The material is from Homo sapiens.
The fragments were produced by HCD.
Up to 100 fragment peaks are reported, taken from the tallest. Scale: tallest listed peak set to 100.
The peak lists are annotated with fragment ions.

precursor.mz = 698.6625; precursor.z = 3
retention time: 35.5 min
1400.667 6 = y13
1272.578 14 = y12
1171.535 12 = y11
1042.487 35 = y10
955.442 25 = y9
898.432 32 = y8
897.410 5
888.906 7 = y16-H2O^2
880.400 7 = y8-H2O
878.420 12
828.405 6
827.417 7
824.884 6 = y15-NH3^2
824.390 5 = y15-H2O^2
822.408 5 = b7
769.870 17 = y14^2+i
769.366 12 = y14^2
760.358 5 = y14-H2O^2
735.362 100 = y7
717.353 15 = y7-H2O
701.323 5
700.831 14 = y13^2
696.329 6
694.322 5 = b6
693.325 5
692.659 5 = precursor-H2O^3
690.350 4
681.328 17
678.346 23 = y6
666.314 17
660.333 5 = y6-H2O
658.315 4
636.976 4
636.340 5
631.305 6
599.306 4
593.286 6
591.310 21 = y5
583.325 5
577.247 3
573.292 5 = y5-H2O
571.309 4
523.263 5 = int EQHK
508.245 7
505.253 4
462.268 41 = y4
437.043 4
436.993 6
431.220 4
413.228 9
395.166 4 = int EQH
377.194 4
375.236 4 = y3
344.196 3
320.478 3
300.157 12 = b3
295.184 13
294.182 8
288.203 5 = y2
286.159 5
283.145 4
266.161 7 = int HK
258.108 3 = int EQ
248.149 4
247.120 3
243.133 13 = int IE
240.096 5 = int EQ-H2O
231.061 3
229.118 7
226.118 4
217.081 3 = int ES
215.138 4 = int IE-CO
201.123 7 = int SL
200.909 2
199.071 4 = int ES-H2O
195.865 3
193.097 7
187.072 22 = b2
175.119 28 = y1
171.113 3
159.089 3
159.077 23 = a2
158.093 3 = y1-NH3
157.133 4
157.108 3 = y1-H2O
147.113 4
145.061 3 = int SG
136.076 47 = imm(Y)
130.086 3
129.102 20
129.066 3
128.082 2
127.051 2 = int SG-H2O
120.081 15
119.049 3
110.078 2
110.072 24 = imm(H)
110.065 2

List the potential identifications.
DAIEQHKTESGYGSESSLR
Match probability: 0.99

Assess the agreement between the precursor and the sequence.
Calculation gives m/z 698.6627, hence an error of -0.2 ppm.